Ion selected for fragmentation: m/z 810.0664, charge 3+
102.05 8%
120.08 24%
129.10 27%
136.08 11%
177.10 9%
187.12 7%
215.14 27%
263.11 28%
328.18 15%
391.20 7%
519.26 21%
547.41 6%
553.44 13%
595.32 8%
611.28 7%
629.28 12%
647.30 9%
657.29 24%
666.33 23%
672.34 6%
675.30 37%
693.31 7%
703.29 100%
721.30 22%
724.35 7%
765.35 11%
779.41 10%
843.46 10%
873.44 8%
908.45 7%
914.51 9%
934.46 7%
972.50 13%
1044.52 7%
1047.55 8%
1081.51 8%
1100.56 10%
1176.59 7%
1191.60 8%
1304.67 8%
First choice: GFPIKEDFLEQSEELFGAKPM[+15.9949]
Posterior probability: 0.80
Not ruled out: GFPIKEDFLEQSEELFGAKP[+15.9949]M (0.20)
Assigned peaks (first sequence): 102.05: immonium E, 120.08: immonium F, 177.10: a2, 263.11: y2, 391.20: y3, 519.26: y5, 666.33: y6, 779.41: y7, 908.45: y8, 934.46: b8, 1047.55: b9, 1176.59: b10

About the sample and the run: enzyme=trypsin.